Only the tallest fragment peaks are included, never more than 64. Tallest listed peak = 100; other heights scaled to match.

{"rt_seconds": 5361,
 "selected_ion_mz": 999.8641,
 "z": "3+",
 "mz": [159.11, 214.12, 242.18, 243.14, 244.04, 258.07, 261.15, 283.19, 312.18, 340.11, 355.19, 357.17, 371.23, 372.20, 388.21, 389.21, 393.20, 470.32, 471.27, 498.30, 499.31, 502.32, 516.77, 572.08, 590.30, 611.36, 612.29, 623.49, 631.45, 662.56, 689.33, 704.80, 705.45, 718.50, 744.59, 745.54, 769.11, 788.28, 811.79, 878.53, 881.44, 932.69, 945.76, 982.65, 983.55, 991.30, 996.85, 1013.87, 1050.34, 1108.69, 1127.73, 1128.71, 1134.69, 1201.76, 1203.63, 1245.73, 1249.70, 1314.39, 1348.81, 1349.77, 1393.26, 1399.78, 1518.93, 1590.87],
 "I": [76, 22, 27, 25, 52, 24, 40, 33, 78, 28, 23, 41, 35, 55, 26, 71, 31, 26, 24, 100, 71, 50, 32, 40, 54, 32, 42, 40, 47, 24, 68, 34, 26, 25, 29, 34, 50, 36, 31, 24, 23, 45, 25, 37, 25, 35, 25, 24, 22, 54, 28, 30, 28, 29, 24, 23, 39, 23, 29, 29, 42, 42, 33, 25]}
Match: (+27.99)-GKPEAHFSLIHYAGIVDYNIIGWLQK [0.35] / GKPEAHFS(+27.99)LIHYAGIVDYNIIGWLQK [0.10] / GK(+27.99)PEAHFSLIHYAGIVDYNIIGWLQK [0.10] / none of these [0.45]
The peaks do not settle the modification site.
Precursor neutral mass: 2996.570 Da
Peak identities for the leading candidate: y3 +LQK (388.21); y5 +GW (631.45); y6 +I (744.59); y9 +YNI (1134.69); y10 +D (1249.70); y11 +V (1348.81); y13 +GI (1518.93); y16^2 +HYA (945.76); b2 +(+27.99)-GK (214.12); b9^2 (498.30); b10 +I (1108.69); b11 +H (1245.73); b11^2 (623.49); b12^2 +Y (704.80); b14^2 +AG (769.11); b17^2 +IVD (932.69); b18^2 +Y (1013.87); b20^2 +NI (1127.73); y2-17 (258.07); b22-18^2 (1203.63); a3 (283.19); immonium W (159.11); y11 isotope (1349.77)

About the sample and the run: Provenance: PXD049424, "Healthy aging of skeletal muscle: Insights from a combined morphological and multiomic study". The sample comes from Homo sapiens. Conditions of this sample: material: skeletal muscle biopsy; clinical group: healthy (no neuromuscular disorder); extract: whole tissue protein lysate, tryptic digest. Proteins were cut into peptides with trypsin. Recorded with HCD fragmentation (instrument: Orbitrap Fusion Lumos). Fragment tolerance: 0.5 m/z.